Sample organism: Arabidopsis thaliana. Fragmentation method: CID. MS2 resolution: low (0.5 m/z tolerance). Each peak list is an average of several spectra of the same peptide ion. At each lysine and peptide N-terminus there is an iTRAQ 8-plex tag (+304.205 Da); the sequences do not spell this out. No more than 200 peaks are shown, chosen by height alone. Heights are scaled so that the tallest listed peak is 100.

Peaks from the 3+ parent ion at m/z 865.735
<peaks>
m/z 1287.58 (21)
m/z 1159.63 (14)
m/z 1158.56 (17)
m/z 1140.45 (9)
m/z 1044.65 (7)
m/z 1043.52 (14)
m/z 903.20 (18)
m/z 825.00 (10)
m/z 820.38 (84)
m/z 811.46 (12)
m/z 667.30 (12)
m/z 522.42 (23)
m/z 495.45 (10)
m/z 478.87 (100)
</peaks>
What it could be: {"ENGWPTSTIFDSPPQNDDDR": "tentative, 60%"}
Peak identities:
m/z 478.87: y8++
m/z 820.38: b12++
m/z 522.42: y9++
m/z 1287.58: y11-H2O
m/z 903.20: y16++
m/z 1158.56: y10
m/z 1043.52: y9
m/z 1159.63: y10 M+1
m/z 811.46: b12-H2O++
m/z 495.45: b6++
m/z 1140.45: y10-H2O
m/z 1044.65: y9 M+1